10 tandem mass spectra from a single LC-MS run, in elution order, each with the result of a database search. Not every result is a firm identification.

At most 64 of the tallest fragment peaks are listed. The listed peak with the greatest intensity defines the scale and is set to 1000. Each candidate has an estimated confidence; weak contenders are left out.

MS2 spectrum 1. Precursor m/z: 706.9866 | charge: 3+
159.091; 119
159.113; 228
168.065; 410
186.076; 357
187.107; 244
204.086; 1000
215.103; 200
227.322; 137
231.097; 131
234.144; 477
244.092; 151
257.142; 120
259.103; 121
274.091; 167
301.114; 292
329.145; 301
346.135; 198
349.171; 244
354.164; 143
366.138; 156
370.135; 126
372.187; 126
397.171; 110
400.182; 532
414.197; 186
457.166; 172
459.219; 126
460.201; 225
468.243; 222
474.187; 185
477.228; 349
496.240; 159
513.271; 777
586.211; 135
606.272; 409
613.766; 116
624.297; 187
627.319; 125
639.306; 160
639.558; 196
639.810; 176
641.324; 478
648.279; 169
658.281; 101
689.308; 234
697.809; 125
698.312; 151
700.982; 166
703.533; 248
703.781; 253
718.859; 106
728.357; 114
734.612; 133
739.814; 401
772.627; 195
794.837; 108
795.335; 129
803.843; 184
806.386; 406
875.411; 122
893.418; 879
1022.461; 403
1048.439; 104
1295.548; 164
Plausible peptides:
#1 VDNALQSGN[Ammonia-loss]SQESVTEQDSK 0.40
#2 VDNALQSGNSQ[Ammonia-loss]ESVTEQDSK 0.30
Peak labels, assuming the first: y2 at 234.144, y3 at 349.171, y4 at 477.228, y5 at 606.272, y6 2+ at 354.164, y7 at 806.386, y8 at 893.418, y9 at 1022.461, y14 2+ at 739.814, y15 2+ at 803.843, b2 at 215.103, b3 at 329.145, b4 at 400.182, b5 at 513.271, b6 at 641.324, b7 at 728.357, y4-H2O at 459.219, y4-NH3 at 460.201, y6-H2O at 689.308, y8-H2O at 875.411, y15-H2O 2+ at 794.837, y15-NH3 2+ at 795.335, b5-NH3 at 496.240, b6-NH3 at 624.297, b13-H2O at 1295.548, a2 at 187.107, a4 at 372.187, p-H2O 3+ at 700.982, internal-TE at 231.097, internal-QD at 244.092, internal-DNA at 301.114, internal-QSGN[Ammonia-loss] at 370.135, internal-DNAL at 414.197

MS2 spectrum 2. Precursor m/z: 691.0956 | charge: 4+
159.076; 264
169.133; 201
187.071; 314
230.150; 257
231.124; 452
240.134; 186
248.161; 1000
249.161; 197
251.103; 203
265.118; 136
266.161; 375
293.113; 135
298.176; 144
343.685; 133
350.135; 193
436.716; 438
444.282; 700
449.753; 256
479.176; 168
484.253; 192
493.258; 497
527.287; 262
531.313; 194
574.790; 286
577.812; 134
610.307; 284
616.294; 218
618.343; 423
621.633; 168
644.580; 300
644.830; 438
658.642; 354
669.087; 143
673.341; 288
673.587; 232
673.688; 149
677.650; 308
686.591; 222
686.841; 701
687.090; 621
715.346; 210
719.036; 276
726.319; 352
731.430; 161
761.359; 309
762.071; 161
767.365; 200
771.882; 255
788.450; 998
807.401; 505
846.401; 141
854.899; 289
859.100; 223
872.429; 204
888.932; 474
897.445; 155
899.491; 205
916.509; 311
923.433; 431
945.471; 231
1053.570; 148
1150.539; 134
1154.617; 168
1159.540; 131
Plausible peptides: no peptide assigned

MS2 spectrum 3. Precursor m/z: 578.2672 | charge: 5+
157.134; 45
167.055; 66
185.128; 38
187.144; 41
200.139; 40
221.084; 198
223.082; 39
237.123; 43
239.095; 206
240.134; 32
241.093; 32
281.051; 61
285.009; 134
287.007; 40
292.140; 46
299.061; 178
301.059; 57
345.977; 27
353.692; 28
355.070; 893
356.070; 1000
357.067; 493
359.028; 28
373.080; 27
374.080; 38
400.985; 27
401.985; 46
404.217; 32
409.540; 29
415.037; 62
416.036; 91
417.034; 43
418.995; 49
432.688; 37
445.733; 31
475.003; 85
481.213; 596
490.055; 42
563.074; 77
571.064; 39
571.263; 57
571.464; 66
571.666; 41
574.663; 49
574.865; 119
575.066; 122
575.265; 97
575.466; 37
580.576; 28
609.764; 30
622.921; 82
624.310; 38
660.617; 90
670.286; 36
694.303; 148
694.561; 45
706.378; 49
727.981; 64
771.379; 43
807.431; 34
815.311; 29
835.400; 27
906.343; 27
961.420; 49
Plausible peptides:
#1 LAKTYETTLEKC[Carbamidomethyl]C[Carbamidomethyl]AAADPH[Carbamidomethyl]EC[Carbamidomethyl]YAK 0.40
Peak labels: y5 at 670.286, y6 2+ at 432.688, y7 at 961.420, y7 2+ at 481.213, y10 2+ at 609.764, y15 3+ at 622.921, y16 3+ at 660.617, y17 3+ at 694.303, y18 3+ at 727.981, b2 at 185.128, b6 at 706.378, b6 2+ at 353.692, b7 at 807.431, b7 2+ at 404.217, b14 2+ at 835.400, y2-H2O at 200.139, b8-H2O 2+ at 445.733, a2 at 157.134, p-H2O 5+ at 574.663, p-NH3 5+ at 574.865, internal-PH[Carbamidomethyl]EC[Carbamidomethyl]YA at 815.311, p-NH3 5+ isotope at 575.066, p-NH3 5+ 2nd isotope at 575.265, p-NH3 5+ 3rd isotope at 575.466

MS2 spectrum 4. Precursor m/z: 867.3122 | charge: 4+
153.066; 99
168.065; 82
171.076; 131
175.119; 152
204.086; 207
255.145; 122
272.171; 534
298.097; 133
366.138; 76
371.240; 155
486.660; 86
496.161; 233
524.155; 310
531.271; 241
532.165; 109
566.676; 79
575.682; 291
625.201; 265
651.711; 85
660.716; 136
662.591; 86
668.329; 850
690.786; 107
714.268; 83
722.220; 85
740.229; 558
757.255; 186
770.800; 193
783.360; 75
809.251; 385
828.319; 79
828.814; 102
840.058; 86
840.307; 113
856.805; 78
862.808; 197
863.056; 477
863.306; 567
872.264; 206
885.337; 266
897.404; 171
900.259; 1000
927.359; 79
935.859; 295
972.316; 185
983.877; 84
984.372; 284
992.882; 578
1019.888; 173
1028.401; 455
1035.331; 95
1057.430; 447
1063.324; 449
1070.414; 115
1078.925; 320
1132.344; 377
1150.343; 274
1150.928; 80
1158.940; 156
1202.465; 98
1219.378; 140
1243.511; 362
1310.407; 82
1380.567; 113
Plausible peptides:
#1 C[Carbamidomethyl]DQ[Ammonia-loss]HTDC[Carbamidomethyl]YSC[Carbamidomethyl]TANTNDC[Carbamidomethyl]HWC[Carbamidomethyl]NDHC[Carbamidomethyl]VPR 0.70
Peak labels: y1 at 175.119, y2 at 272.171, y3 at 371.240, y4 at 531.271, y5 at 668.329, y6 at 783.360, y7 at 897.404, y8 at 1057.430, y9 at 1243.511, y10 at 1380.567, y10 2+ at 690.786, y11 2+ at 770.800, y12 2+ at 828.319, y13 2+ at 885.337, y14 2+ at 935.859, y15 2+ at 992.882, y16 2+ at 1028.401, y17 2+ at 1078.925, y18 2+ at 1158.940, y19 2+ at 1202.465, b4 at 524.155, b5 at 625.201, b6 at 740.229, b7 at 900.259, b8 at 1063.324, b8 2+ at 532.165, b9 2+ at 575.682, y2-NH3 at 255.145, y15-H2O 2+ at 983.877, y15-NH3 2+ at 984.372, y16-NH3 2+ at 1019.888, y17-NH3 2+ at 1070.414, b6-H2O at 722.220, b9-H2O at 1132.344, b9-H2O 2+ at 566.676, a4 at 496.161, a7 at 872.264, a8 at 1035.331, p-H2O 4+ at 862.808, p-NH3 4+ at 863.056, internal-C[Carbamidomethyl]H at 298.097, y12 2+ isotope at 828.814, p-NH3 4+ isotope at 863.306

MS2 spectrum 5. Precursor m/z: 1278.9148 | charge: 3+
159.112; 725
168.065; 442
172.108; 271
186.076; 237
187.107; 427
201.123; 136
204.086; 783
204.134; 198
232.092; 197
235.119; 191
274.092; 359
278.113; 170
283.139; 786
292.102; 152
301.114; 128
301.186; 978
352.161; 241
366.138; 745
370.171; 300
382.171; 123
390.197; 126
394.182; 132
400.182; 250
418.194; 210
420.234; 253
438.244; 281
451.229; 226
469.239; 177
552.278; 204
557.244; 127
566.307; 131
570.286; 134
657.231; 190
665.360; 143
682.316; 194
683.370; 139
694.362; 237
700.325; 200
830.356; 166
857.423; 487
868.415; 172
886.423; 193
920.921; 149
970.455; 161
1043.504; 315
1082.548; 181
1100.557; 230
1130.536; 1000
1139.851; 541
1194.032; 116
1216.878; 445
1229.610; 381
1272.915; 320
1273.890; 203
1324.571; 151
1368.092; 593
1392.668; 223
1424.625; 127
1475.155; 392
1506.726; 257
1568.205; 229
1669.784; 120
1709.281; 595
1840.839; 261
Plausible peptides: none found

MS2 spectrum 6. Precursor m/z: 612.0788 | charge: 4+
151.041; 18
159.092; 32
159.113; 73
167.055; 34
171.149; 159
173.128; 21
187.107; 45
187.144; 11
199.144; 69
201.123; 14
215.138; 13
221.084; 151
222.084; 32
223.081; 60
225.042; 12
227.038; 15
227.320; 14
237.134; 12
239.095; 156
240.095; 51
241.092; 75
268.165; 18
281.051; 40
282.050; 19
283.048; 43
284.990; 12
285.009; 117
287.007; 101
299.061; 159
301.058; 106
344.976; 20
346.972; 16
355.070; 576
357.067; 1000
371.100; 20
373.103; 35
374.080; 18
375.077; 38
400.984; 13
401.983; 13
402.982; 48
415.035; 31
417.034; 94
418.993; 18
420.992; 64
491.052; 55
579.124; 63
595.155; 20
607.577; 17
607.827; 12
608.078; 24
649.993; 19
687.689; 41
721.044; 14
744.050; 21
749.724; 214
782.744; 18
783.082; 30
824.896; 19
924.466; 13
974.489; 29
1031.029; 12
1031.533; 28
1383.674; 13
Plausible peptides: unknown

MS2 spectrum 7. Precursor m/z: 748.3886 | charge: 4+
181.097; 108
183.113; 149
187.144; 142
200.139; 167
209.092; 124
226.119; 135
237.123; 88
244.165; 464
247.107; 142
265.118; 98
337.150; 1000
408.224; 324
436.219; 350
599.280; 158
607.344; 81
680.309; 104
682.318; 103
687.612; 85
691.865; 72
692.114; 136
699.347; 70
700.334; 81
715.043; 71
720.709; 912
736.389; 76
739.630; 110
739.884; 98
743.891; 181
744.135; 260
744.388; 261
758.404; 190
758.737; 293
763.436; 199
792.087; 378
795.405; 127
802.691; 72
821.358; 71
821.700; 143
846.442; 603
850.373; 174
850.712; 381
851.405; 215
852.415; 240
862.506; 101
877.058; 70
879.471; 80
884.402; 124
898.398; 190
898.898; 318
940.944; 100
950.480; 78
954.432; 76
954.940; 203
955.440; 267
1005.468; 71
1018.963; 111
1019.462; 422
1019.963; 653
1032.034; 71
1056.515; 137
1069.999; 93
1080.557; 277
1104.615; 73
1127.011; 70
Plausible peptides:
#1 EPQVYTLPPSREEMTKNQVSLTCLVK 0.90
Mods: none
Formula: C130H216N34O42S2
Calculated mass: 2989.5253 Da
Precursor mass error: +0.0 ppm
Bond coverage: 10 of 25
Peak labels: y7 at 763.436, y8 at 862.506, y10 at 1104.615, y18 2+ at 1032.034, y19 2+ at 1080.557, y19 3+ at 720.709, y20 3+ at 758.404, y21 3+ at 792.087, y22 3+ at 846.442, y23 3+ at 879.471, y24 4+ at 691.865, b2-H2O at 209.092, b3-H2O at 337.150, b4-H2O at 436.219, b5-H2O at 599.280, b6-H2O at 700.334, b18-NH3 2+ at 1056.515, p-H2O 4+ at 743.891, p-NH3 4+ at 744.135, internal-PQ at 226.119, internal-YT-CO at 237.123, internal-YT-H2O at 247.107, internal-YT at 265.118, y24 4+ isotope at 692.114, p-NH3 4+ isotope at 744.388, y20 3+ isotope at 758.737

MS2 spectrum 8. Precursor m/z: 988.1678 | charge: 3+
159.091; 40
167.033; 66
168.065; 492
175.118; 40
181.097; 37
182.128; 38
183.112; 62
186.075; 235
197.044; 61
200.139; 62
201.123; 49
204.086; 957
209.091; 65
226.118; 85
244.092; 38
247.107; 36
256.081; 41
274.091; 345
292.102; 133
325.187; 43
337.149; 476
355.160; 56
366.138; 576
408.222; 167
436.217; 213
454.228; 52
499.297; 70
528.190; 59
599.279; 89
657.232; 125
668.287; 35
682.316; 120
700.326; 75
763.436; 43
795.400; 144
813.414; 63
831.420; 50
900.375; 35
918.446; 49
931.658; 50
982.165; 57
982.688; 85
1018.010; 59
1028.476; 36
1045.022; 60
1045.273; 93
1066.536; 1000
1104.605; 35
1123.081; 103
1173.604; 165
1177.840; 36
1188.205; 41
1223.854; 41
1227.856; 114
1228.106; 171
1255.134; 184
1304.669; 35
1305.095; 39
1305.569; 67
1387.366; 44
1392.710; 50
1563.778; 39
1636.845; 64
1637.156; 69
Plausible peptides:
#1 EPQVYTLPPSQEEMTKNQVSLTCLVK 0.90
Mods: none
Formula: C129H212N32O43S2
Calculated mass: 2961.4827 Da
Precursor mass error: -0.4 ppm
Bond coverage: 8 of 25
Peak labels: y7 at 763.436, y10 at 1104.605, y18 2+ at 1018.010, y19 2+ at 1066.536, y20 2+ at 1123.081, y21 2+ at 1173.604, y22 2+ at 1255.134, y23 2+ at 1304.669, b3 at 355.160, b4 at 454.228, b7 at 831.420, b2-H2O at 209.091, b3-H2O at 337.149, b4-H2O at 436.217, b5-H2O at 599.279, b6-H2O at 700.326, b7-H2O at 813.414, p-H2O 3+ at 982.165, internal-PQV at 325.187, internal-PPSQEE at 668.287

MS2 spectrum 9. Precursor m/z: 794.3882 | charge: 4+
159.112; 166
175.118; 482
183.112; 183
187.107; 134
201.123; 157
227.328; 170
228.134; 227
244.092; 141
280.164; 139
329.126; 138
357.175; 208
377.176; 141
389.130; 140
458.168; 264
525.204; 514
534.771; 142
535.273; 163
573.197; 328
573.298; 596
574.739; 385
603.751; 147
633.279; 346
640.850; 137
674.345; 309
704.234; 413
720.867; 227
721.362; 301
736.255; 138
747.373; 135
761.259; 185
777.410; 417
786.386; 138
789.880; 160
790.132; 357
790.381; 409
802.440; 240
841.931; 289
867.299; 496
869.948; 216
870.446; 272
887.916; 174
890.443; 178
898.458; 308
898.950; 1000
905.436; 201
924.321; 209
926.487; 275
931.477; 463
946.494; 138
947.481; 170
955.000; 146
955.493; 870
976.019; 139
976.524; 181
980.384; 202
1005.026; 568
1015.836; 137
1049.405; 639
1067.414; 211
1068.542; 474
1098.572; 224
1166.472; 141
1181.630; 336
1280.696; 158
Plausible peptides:
#1 MPC[Carbamidomethyl]AEDYLSVVLNQ[Deamidated]LC[Carbamidomethyl]VLHEKTPVSDR 0.55
#2 MPC[Carbamidomethyl]AEDYLSVVLN[Deamidated]QLC[Carbamidomethyl]VLHEKTPVSDR 0.40
Peak labels, assuming the first: y1 at 175.118, y3 at 377.176, y5 at 573.298, y6 at 674.345, y7 at 802.440, y8 at 931.477, y9 at 1068.542, y9 2+ at 534.771, y10 at 1181.630, y11 at 1280.696, y11 2+ at 640.850, y12 2+ at 720.867, y13 2+ at 777.410, y14 2+ at 841.931, y15 2+ at 898.950, y16 2+ at 955.493, y17 2+ at 1005.026, b3 at 389.130, b6 at 704.234, b7 at 867.299, b8 at 980.384, b9 at 1067.414, b10 at 1166.472, y15-NH3 2+ at 890.443, y16-H2O 2+ at 946.494, b9-H2O at 1049.405, p-H2O 4+ at 789.880, p-NH3 4+ at 790.132, internal-SV-CO at 159.112, internal-LS-H2O at 183.112, internal-SV at 187.107, internal-LS at 201.123, internal-LN at 228.134, internal-NQ[Deamidated] at 244.092, internal-PC[Carbamidomethyl]A at 329.126, internal-LNQ[Deamidated] at 357.175, internal-PC[Carbamidomethyl]AE at 458.168, internal-PC[Carbamidomethyl]AED at 573.197, internal-PC[Carbamidomethyl]AEDY at 736.255, y9 2+ isotope at 535.273, y12 2+ isotope at 721.362, p-NH3 4+ isotope at 790.381

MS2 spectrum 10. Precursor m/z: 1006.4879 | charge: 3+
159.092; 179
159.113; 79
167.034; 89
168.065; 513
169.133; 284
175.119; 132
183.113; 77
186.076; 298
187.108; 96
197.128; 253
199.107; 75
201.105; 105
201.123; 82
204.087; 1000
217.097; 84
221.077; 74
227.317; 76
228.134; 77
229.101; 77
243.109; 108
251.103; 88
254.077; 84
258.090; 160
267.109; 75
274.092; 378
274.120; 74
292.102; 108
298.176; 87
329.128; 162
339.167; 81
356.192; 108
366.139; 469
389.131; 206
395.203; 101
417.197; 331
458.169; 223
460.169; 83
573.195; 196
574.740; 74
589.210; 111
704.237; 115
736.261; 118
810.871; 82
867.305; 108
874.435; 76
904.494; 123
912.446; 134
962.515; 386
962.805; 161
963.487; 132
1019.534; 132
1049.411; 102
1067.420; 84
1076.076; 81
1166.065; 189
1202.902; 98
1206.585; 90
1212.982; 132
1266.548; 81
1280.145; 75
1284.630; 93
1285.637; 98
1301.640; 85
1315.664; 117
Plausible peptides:
#1 MPC[Carbamidomethyl]AEDYLSVVLNQLC[Carbamidomethyl]VLHEKTPVSD 0.90
Mods: carbamidomethylation on C3 and carbamidomethylation on C16
Formula: C130H209N33O43S3
Calculated mass: 3016.4344 Da
Precursor mass error: +2.5 ppm
Bond coverage: 13 of 25
Peak labels: y2 at 221.077, y4 at 417.197, y8 at 912.446, y11 at 1284.630, y18 2+ at 1019.534, y19 2+ at 1076.076, y25 3+ at 962.805, b2 at 229.101, b3 at 389.131, b4 at 460.169, b5 at 589.210, b6 at 704.237, b7 at 867.305, b9 at 1067.420, b9-H2O at 1049.411, a2 at 201.105, y11 isotope at 1285.637

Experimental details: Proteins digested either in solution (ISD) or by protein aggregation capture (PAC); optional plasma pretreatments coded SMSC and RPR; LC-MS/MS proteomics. Sample details: material: plasma. The enzyme used for digestion was trypsin. Fragmentation was done with HCD.